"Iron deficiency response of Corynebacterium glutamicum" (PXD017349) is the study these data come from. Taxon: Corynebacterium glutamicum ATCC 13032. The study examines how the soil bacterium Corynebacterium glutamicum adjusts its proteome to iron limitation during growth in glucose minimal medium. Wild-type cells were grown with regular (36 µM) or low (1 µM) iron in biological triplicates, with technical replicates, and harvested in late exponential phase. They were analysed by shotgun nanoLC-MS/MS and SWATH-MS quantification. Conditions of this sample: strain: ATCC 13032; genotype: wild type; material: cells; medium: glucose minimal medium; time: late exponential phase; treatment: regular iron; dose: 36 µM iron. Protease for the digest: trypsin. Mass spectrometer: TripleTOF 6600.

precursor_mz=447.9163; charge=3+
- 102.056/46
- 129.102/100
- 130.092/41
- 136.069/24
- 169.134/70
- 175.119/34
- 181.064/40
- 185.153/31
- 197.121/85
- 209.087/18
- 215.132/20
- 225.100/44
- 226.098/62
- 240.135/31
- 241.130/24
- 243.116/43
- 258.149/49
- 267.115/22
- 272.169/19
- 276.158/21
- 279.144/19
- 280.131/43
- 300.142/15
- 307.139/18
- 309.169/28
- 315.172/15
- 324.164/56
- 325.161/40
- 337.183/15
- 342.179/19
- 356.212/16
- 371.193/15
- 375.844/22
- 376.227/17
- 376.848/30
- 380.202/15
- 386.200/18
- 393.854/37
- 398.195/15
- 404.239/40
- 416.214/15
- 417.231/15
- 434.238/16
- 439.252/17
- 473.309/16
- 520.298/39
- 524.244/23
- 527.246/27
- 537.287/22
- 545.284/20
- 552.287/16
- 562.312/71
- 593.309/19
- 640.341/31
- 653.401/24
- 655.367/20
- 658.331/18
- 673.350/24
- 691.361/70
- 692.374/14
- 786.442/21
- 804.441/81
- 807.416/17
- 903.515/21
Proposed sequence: QNVPVLEGTKEK (99%)
Error: -2.2 ppm | Matched intensity: 35% | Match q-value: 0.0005 | Protein: Transketolase (Cgl1574, Q8NQ65) | Location: 530-541 | Measured neutral mass: 1340.727 Da | Order taken from the database: Q1-V3, G8-K10, E11-K12
Fragment assignments:
102.056  imm. E
129.102  y1-H2O+
225.100  b2-H2O+
258.149  y2-H2O+
276.158  y2+
324.164  b3-H2O+
337.183  y6-H2O++
342.179  b3+
416.214  internal EGTK
439.252  internal PVLE
545.284  y5-NH3+
562.312  y5+
673.350  y6-H2O+
691.361  y6+
786.442  y7-H2O+
804.441  y7+
903.515  y8+